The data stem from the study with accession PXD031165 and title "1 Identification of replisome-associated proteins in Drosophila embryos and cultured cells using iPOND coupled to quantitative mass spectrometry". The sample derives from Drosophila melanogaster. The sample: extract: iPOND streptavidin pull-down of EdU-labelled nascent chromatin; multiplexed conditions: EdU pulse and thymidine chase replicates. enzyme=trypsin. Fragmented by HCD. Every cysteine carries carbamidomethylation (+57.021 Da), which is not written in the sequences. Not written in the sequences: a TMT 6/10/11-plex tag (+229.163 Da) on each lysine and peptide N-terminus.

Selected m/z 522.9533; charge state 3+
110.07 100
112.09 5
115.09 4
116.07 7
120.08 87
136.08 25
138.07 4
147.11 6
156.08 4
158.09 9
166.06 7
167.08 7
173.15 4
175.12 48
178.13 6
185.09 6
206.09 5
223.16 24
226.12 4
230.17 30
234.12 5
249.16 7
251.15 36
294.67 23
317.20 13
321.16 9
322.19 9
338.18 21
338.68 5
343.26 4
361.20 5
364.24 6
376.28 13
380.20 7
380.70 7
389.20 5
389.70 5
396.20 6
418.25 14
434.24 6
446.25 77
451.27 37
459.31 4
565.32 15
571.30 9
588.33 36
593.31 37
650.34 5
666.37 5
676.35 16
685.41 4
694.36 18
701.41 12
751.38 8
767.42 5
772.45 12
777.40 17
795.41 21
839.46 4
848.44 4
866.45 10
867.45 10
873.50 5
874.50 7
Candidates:
  SEFTTAIHLYR (confidence 99%)
PTMs: only the fixed ones
Molecular formula: C69[13C]4H112N17[15N]O20
Calculated monoisotopic mass: 1565.8405 Da
Protein match: peptidylprolyl isomerase (zda, Q7K3D4)
Protein positions: 206-216
Neutral mass: 1565.838 Da
Fragment assignments:
110.07 100 immonium H
112.09 5 immonium R-NH3
115.09 4 ?
116.07 7 ?
120.08 87 immonium F
136.08 25 immonium Y
138.07 4 ?
147.11 6 ?
156.08 4 ?
158.09 9 y1-NH3
166.06 7 ?
167.08 7 ?
173.15 4 ?
175.12 48 y1
178.13 6 ?
185.09 6 ?
206.09 5 ?
223.16 24 IH-CO internal
226.12 4 ?
230.17 30 whole tag
234.12 5 ?
249.16 7 ?
251.15 36 IH internal
294.67 23 y4 2+
317.20 13 b1
321.16 9 y2-NH3
322.19 9 AIH internal
338.18 21 y2
338.68 5 ?
343.26 4 ?
361.20 5 ?
364.24 6 IHL internal
376.28 13 ?
380.20 7 ?
380.70 7 ?
389.20 5 ?
389.70 5 ?
396.20 6 ?
418.25 14 a2
434.24 6 y3-NH3
446.25 77 b2
451.27 37 y3
459.31 4 ?
565.32 15 a3
571.30 9 y4-NH3
588.33 36 y4
593.31 37 b3
650.34 5 ?
666.37 5 a4
676.35 16 b4-H2O
685.41 4 ?
694.36 18 b4
701.41 12 y5
751.38 8 ?
767.42 5 a5
772.45 12 y6
777.40 17 b5-H2O
795.41 21 b5
839.46 4 ?
848.44 4 b6-H2O
866.45 10 b6
867.45 10 b6 iso1
873.50 5 y7
874.50 7 ?